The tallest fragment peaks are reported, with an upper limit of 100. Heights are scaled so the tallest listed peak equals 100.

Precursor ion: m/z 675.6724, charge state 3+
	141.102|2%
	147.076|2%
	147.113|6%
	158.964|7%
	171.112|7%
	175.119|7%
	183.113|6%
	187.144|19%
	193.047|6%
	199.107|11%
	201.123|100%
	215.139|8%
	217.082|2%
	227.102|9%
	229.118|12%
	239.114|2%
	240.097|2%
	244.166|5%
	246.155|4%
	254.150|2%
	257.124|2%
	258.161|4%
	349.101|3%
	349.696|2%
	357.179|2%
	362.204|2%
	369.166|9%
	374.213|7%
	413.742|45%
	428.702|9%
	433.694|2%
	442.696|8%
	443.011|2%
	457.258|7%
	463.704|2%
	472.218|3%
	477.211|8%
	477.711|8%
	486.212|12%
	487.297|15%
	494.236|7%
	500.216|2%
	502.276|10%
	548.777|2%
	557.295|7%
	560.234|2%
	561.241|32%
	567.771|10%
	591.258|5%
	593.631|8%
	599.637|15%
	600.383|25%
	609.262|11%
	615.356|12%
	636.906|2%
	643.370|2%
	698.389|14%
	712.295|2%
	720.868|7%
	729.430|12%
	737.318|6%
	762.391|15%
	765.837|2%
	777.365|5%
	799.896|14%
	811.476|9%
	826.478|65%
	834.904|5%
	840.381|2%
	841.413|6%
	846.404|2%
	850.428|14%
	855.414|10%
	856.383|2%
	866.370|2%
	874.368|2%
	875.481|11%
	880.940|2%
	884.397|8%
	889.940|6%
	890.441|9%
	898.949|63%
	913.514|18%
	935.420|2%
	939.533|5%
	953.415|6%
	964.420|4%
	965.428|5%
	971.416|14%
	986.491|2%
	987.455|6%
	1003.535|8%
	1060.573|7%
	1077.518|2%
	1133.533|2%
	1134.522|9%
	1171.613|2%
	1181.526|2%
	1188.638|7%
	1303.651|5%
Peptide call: DLPTGTHDQFSPELSRPK (near certain, 99%)
Formula: C88H137N25O30
Monoisotopic mass: 2023.9963 Da
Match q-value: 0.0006
Measured neutral mass: 2023.995 Da
Identified fragments: 147.11 [y1]; 171.11 [int(PT-CO)]; 199.11 [int(PT)]; 201.12 [a2]; 227.10 [int(PE)]; 229.12 [b2]; 239.11 [int(TH)]; 244.17 [y2]; 357.18 [int(PTGT)]; 413.74 [y7^2+]; 457.26 [y8^2+]; 487.30 [y4]; 494.24 [int(PTGTH)]; 591.26 [b11-H2O^2+]; 599.64 [y16^3+]; 600.38 [y5]; 609.26 [int(PTGTHD)]; 720.87 [y12^2+]; 729.43 [y6]; 762.39 [y13-H2O^2+]; 799.90 [y14^2+]; 826.48 [y7]; 841.41 [y15-H2O^2+]; 850.43 [y15^2+]; 889.94 [y16-H2O^2+]; 890.44 [y16-NH3^2+]; 898.95 [y16^2+]; 913.51 [y8]; 965.43 [b9]; 1060.57 [y9]; 1171.61 [y10-NH3]; 1181.53 [b11-H2O]; 1188.64 [y10]; 1303.65 [y11]

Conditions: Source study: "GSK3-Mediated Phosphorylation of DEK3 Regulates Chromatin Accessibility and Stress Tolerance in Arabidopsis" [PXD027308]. Species sampled: Arabidopsis thaliana. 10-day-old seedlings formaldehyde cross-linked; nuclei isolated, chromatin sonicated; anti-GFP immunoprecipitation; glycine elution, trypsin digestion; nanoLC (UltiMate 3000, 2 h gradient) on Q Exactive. Sample conditions: material: seedling nuclei; time: 10 days old; genotype: DEK3 T313D-GFP (phospho-mimic); treatment: GFP immunoprecipitation; extract: anti-GFP pull-down of cross-linked nuclear extract. Peptides were produced with trypsin as the protease. Measured on Q Exactive (HCD).